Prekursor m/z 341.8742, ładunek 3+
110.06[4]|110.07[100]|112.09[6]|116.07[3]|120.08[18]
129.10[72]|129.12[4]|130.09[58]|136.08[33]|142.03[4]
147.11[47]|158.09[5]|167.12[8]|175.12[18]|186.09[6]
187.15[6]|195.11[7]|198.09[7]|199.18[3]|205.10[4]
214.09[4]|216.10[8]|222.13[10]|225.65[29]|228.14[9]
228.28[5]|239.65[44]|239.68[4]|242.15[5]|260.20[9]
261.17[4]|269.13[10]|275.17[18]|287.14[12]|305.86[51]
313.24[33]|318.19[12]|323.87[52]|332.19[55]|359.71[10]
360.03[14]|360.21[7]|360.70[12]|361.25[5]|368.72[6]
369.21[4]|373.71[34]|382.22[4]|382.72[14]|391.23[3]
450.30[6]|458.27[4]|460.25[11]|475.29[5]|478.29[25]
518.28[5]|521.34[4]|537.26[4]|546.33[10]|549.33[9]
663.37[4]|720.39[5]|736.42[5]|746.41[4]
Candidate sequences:
1. RALHANTIK 99%
PTMs: none
Share of listed intensity explained: 62%
Bond coverage: 6 of 8
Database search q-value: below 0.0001
From protein: Eukaryotic initiation factor 4A (692781, Q1HPW2)
Protein positions: 183-191
Protein's organism: Bombyx mori
Measured neutral mass: 1022.601 Da
Ion assignments:
ion	m/z
y1	147.11
y2	260.20
y3	361.25
y4	475.29
y5	546.33
b2	228.14
b4	478.29
b4^2	239.65
b5	549.33
b5^2	275.17
b6	663.37
b6^2	332.19
b7^2	382.72
y1-H2O	129.10
y1-NH3	130.09
b7-H2O	746.41
b7-H2O^2	373.71
a1	129.12
a3	313.24
a4	450.30
a5	521.34
internal AN-CO	158.09
internal AN	186.09
internal NT-H2O	198.09
internal NT	216.10
internal ANT-H2O	269.13
internal ANT	287.14
H immonium	110.07
R-NH3 immonium	112.09

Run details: The biological source of the sample is Bombyx mori. Sample conditions: material: whole animal; time: egg, freshly laid (white); stage: egg. Protease used: trypsin. Peptides were fragmented with HCD and the spectra were recorded on Orbitrap Exploris 480.